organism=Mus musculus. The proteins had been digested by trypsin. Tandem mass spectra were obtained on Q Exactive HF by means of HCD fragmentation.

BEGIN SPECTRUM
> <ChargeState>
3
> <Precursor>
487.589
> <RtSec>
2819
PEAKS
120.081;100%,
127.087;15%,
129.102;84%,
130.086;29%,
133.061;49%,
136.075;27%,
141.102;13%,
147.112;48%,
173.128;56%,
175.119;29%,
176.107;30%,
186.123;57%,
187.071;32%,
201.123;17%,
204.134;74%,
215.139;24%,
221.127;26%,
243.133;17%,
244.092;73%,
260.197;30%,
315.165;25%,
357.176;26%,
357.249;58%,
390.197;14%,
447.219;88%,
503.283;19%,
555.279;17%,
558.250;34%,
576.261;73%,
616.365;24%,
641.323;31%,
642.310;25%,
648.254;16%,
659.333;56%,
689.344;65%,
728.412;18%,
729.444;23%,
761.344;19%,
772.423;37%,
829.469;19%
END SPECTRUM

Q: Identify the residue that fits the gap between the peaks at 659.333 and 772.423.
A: The peaks are 113.090 apart, matching leucine or isoleucine (L/I) with residue mass 113.084.

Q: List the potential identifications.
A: KSELNSLLEGGEGK 0.99

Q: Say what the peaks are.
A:
129.102,y_1-H2O
130.086,y_1-NH3
147.112,y_1
173.128,internal-SL-CO
186.123,y_2-H2O
187.071,internal-EG
201.123,internal-SL
204.134,y_2
215.139,internal-EL-CO
243.133,internal-EL
244.092,internal-EGG
315.165,y_3-H2O
357.176,internal-ELN
390.197,y_4
447.219,y_5
555.279,b_5-NH3
558.250,y_6-H2O
576.261,y_6
641.323,b_6-H2O
642.310,b_6-NH3
659.333,b_6
689.344,y_7
772.423,b_7

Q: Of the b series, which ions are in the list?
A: b6 and b7.

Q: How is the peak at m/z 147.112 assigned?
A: m/z 147.112 is due to y_1, that is, the last residue (K), charge 1+.